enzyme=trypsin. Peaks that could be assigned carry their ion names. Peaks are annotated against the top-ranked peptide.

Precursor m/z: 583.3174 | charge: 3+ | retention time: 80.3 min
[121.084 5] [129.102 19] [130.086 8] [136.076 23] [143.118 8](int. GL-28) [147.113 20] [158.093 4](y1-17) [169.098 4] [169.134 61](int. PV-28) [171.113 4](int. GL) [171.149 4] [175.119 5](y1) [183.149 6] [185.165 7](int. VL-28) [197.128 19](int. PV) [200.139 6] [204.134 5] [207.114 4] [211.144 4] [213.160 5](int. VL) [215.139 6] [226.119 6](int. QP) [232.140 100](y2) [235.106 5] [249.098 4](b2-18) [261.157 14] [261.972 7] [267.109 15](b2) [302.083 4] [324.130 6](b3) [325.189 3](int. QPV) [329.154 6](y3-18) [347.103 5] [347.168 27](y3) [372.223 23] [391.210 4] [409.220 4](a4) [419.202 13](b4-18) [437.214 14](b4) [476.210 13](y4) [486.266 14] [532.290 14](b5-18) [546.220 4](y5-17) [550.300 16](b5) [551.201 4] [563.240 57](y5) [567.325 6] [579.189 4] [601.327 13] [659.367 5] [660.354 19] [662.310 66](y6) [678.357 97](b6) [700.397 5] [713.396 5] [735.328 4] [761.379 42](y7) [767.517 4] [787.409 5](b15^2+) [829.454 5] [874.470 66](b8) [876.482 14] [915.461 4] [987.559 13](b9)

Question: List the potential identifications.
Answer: EHGLLQPVLVVSEN[+0.9840]GR (firm, 99%)

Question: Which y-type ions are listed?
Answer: y1, y2, y3, y4, y5, y6 and y7.